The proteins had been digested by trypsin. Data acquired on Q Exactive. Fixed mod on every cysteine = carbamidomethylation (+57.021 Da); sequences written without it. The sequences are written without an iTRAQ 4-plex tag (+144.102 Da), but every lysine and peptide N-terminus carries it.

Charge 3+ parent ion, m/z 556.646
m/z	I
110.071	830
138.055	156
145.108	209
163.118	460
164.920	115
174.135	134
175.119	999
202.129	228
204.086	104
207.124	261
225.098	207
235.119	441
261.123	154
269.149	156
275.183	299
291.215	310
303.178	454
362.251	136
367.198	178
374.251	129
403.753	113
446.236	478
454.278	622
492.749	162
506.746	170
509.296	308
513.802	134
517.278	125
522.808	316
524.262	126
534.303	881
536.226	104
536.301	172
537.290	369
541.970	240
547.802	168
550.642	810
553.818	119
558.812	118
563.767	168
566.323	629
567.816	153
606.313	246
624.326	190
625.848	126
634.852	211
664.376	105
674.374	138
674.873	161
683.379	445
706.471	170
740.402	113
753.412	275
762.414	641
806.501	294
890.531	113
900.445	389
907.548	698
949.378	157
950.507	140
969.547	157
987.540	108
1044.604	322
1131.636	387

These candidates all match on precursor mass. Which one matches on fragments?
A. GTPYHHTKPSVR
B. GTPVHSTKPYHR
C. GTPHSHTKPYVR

It's C: GTPHSHTKPYVR. Matches among the b and y ions: 5 for A, 5 for B and 18 for C.

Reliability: secure
Fragment assignments:
- 175.12: y1
- 534.30: y4
- 110.07: Imm-H
- 550.64: prec-H2O(3+)
- 907.55: y6
- 566.32: y8(2+)
- 454.28: y6(2+)
- 303.18: b2
- 683.38: y10(2+)
- 235.12: internal-PH
- 1131.64: y8
- 537.29: b4
- 1044.60: y7
- 522.81: y7(2+)
- 509.30: a4
- 275.18: a2
- 806.50: y5
- 207.12: internal-PH-CO
- 606.31: b5-H2O
- 202.13: b1
- 634.85: y9(2+)
- 145.11: tag ion
- 225.10: internal-HS
- 624.33: b5
- 674.87: y10-H2O(2+) iso1
- 269.15: b4(2+)
- 261.12: internal-PY
- 567.82: b8(2+)
- 674.37: y10-H2O(2+)
- 174.14: a1
- 513.80: y7-H2O(2+)
- 374.25: internal-TK
- 625.85: y9-H2O(2+)
- 517.28: y4-NH3
- 558.81: b8-H2O(2+)
- 403.75: y5(2+)